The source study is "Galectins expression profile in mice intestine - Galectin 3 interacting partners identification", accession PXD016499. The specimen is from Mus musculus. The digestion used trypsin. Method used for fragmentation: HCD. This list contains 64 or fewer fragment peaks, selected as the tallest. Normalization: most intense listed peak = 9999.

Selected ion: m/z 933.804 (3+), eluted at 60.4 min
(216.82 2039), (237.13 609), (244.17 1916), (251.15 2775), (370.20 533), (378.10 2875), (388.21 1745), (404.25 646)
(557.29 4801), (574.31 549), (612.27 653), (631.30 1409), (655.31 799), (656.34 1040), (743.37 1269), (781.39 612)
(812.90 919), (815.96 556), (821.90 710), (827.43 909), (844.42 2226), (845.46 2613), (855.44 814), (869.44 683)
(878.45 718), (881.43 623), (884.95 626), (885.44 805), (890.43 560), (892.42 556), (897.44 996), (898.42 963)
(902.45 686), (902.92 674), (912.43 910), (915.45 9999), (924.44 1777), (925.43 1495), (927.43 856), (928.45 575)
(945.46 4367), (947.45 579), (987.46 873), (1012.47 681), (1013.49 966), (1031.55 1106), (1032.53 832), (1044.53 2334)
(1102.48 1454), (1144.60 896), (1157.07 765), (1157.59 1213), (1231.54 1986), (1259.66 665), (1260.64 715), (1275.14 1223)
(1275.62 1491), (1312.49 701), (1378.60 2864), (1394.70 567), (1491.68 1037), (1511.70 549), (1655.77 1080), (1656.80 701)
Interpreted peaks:
  251.15 b(2)
  370.20 b(3)-H2O
  388.21 b(3)
  404.25 y(4)
  574.31 b(5)
  656.34 y(6)
  743.37 y(7)
  812.90 b(14)-H2O²⁺
  821.90 b(14)²⁺
  844.42 y(8)
  845.46 b(8)
  869.44 b(15)-H2O²⁺
  878.45 b(15)²⁺
  884.95 y(16)²⁺
  928.45 y(9)-NH3
  945.46 y(9)
  1013.49 y(18)²⁺
  1031.55 b(9)
  1044.53 y(10)
  1157.07 y(21)²⁺
  1259.66 b(11)
  1275.14 y(23)²⁺
  1394.70 y(13)-NH3
  1655.77 y(15)
Interpretation: LHHVSSLAWLDEH[+15.9949]TLVTTSHDASVK
Match probability: 0.70
Could also be: n/a